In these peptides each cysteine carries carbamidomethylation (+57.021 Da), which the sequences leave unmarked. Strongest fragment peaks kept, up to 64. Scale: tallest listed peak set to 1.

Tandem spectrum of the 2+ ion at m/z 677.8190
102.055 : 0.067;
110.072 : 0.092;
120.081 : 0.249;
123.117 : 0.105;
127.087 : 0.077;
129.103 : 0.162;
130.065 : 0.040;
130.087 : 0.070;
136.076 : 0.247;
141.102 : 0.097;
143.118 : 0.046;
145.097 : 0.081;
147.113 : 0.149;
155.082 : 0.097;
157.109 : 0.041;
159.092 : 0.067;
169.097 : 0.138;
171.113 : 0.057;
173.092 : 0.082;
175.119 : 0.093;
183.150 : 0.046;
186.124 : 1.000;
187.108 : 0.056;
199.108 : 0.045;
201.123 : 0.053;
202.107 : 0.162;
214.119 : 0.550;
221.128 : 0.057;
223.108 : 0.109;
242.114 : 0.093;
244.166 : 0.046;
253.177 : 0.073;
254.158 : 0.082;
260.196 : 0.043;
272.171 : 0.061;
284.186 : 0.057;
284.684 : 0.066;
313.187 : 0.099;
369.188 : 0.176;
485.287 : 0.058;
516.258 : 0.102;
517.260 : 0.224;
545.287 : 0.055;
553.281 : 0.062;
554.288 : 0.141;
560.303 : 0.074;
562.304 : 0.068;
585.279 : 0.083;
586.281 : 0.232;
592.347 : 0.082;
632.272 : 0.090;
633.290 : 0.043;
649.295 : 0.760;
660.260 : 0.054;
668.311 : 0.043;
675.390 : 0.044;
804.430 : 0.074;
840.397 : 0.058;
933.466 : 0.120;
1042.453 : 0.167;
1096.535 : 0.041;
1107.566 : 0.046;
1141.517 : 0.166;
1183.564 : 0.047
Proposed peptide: NVVSDTADCVFK
Estimated confidence: 0.99
Monoisotopic mass: 1353.6235 Da; Error: -0.0 ppm; Bond coverage: 6 of 11; From protein: FeS assembly protein SufD (Esi_0038_0073, D8LLY7); Protein's organism: Ectocarpus siliculosus; Order taken from the database: N1-V2, S4-D5, T6-A7, C9-F11
Ion assignments:
y1	147.113
y4	553.281
y5	668.311
y7	840.397
y9	1042.453
y10	1141.517
b2	214.119
b3	313.187
y1-H2O	129.103
y1-NH3	130.087
a2	186.124
immonium F	120.081
Probable second peptide in the scan: ATSYEEICAAIK (2+), giving b2 173.092, y2 260.196, y5 562.304, y6 675.390, y7 804.430, y8 933.466, y9 1096.535, y10 1183.564

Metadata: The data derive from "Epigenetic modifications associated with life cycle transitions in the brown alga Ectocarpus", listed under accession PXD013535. Sample from Ectocarpus siliculosus. Experimental condition: strain: Ec32; material: histones from isolated nuclei; extract: acid-extracted histones, SDS-PAGE gel band, protease digest. Digestion protease: trypsin. MS instrument: Q Exactive HF-X | fragmentation: HCD.